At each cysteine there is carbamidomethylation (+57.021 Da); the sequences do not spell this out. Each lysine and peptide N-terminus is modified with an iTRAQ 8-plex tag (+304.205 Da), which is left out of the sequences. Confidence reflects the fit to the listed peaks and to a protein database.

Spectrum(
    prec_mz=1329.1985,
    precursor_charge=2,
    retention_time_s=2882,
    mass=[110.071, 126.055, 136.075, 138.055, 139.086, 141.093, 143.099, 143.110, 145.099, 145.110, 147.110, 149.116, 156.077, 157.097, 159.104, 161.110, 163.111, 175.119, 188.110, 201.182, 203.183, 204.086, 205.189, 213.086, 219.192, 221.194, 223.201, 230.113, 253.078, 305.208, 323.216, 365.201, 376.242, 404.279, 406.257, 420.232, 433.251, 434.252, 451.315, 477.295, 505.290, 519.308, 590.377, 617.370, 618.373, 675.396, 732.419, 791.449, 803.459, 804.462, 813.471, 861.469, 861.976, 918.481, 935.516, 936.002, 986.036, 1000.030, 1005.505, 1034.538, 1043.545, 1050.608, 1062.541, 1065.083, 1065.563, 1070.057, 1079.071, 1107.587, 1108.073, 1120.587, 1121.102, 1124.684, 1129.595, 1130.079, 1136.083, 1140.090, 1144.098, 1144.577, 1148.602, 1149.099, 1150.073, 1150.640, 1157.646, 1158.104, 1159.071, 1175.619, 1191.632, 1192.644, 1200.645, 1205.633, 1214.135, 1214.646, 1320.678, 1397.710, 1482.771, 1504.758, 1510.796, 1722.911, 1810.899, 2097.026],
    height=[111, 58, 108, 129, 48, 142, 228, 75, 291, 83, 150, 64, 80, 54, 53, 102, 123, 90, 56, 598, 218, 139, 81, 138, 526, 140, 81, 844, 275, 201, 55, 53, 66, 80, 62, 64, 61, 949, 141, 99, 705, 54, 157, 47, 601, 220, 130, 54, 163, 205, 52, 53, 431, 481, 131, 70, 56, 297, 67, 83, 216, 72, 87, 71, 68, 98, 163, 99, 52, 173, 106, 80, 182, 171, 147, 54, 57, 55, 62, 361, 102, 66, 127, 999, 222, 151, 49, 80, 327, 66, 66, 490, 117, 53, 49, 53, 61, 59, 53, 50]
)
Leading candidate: EALGGADSGLKDFESATGIPN - very strong
Mods: only the fixed ones
Precursor mass error: +0.7 ppm
Neutral mass: 2656.382 Da
Residues the ladder does not order: P20-N21
Marked peaks:
213.09  y2-NH3
230.11  y2
406.26  a1
434.25  b1
477.30  a2
505.29  b2
590.38  a3
618.37  b3
675.40  b4
732.42  b5
803.46  b6
804.46  b11^2+
861.47  y14-H2O^2+
861.98  b12^2+
918.48  b7
935.52  b13^2+
1000.03  b14^2+
1005.51  b8
1034.54  b15-H2O^2+
1043.55  b15^2+
1062.54  b9
1070.06  b16-H2O^2+
1079.07  b16^2+
1120.59  b17-H2O^2+
1129.60  b17^2+
1149.10  b18-H2O^2+
1158.10  b18^2+
1175.62  b10
1205.63  b19-H2O^2+
1214.65  b19^2+
1320.68  prec-NH3^2+
1482.77  y11
1722.91  y14-NH3

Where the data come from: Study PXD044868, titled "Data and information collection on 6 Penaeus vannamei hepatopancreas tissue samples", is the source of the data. The sample derives from Penaeus vannamei. Recorded for this sample: material: hepatopancreas; treatment: white spot syndrome virus infection; time: 12 h post infection. Cleaved with trypsin. Spectrometer: Q Exactive HF.